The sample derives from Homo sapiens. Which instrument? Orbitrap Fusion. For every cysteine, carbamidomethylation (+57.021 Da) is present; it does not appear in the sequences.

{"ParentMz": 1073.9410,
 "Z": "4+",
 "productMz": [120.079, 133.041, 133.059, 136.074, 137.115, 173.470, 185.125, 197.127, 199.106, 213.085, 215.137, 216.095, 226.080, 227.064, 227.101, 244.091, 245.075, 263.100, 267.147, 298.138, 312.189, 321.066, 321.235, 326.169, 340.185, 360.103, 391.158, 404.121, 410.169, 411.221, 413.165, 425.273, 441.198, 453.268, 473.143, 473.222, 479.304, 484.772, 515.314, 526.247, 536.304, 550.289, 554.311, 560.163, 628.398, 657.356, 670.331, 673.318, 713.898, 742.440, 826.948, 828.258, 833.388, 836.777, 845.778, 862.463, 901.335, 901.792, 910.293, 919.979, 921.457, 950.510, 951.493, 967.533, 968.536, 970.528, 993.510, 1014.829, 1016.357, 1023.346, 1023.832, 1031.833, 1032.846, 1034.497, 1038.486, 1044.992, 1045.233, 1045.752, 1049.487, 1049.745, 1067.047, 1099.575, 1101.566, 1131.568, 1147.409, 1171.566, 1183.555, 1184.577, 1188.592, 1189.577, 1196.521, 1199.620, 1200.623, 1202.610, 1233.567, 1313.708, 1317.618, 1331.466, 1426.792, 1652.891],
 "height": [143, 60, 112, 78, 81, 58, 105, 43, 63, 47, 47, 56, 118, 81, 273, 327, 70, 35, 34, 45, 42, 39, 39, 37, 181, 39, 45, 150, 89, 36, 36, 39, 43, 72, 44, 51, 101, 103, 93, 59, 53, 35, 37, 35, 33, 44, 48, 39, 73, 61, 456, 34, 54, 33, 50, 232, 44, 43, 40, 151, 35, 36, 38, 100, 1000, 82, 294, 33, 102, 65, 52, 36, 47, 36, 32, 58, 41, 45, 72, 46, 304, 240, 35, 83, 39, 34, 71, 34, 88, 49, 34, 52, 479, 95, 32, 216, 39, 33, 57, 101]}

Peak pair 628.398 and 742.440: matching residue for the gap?
A difference of 114.042 is observed; it matches asparagine (N), residue mass 114.043.

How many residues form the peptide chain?
Its length is 36 residues.

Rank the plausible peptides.
1. DQCCSGK[+8.0142]GDMS[+79.9663]DEDDENEFFDAPEIITMPENLGHK[+8.0142]R[+10.0083]: 98%

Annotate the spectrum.
120.08 [imm F] | 133.04 [imm C(cam)] | 185.13 [y1] | 197.13 [internal IT-H2O] | 199.11 [internal PE-CO] | 215.14 [internal IT] | 216.10 [a2] | 226.08 [b2-H2O] | 227.06 [b2-NH3] | 227.10 [internal PE] | 244.09 [b2] | 245.08 [internal DE] | 263.10 [internal FD] | 298.14 [internal APE] | 321.07 [internal CC] | 321.24 [y2] | 340.19 [internal PEI] | 360.10 [internal DED] | 391.16 [internal NEF] | 404.12 [b3] | 410.17 [internal FFD] | 411.22 [internal APEI] | 413.17 [internal DAPE] | 441.20 [internal CSGK[+8.0142]] | 453.27 [internal PEII] | 484.77 [y8^2+] | 515.31 [y4] | 550.29 [y9^2+] | 554.31 [internal PEIIT] | 628.40 [y5] | 657.36 [y11^2+] | 713.90 [y12^2+] | 742.44 [y6] | 826.95 [y14^2+] | 845.78 [b15-H3PO4^2+] | 862.46 [y15^2+] | 901.34 [b8] | 910.29 [b16-H3PO4^2+] | 919.98 [y16^2+] | 968.54 [y8] | 993.51 [y17^2+] | 1016.36 [b9] | 1031.83 [b18-H3PO4^2+] | 1067.05 [y18^2+] | 1099.58 [y9] | 1131.57 [y19^2+] | 1147.41 [b10] | 1188.59 [y20^2+] | 1200.62 [y10] | 1313.71 [y11] | 1426.79 [y12] | 1652.89 [y14]

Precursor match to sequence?
Calc. m/z 1073.9404, error +0.5 ppm.